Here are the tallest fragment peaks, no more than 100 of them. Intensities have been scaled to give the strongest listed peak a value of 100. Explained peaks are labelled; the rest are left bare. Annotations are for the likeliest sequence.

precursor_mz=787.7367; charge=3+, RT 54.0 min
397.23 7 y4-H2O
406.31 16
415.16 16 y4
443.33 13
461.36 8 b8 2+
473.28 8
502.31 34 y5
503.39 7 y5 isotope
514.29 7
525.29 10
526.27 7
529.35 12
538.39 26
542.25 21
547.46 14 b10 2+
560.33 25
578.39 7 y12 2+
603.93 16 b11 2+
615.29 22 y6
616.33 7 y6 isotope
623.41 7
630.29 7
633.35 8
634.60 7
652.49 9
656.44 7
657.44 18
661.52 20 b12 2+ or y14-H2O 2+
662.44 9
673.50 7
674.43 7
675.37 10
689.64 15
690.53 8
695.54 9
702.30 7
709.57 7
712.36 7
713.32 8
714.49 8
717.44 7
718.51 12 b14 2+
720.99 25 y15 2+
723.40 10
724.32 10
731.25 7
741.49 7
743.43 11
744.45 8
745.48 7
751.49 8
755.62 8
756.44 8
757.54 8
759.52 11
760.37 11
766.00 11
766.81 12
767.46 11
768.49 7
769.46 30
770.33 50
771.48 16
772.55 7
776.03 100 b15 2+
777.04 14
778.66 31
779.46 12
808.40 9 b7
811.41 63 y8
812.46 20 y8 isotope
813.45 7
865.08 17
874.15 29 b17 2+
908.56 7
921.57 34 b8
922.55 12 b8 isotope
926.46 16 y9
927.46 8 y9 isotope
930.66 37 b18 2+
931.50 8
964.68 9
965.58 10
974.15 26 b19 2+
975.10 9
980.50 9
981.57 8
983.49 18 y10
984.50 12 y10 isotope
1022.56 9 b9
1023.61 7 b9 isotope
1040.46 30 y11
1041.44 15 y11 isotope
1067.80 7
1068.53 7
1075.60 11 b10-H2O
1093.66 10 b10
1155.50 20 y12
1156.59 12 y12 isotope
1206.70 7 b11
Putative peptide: ETVHDLLLTALDGGDPVLSGTTH
Confidence: very strong, 99%
Other possibilities: none
Precursor mass error: +1.0 ppm
Explained intensity: 49%
Bond coverage: 12 of 22
Neutral mass: 2360.188 Da
Termini: one end was not made by the enzyme
Residues the ladder does not order: E1-L7, P16-V17, G20-H23

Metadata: The sample: run type: standard; material: synthetic tryptic peptide pool. MS/MS on Orbitrap Fusion ETD, fragmentation by CID. Fragment masses are of low resolution, good to about 0.5 m/z. Sample: chemically synthesised peptides.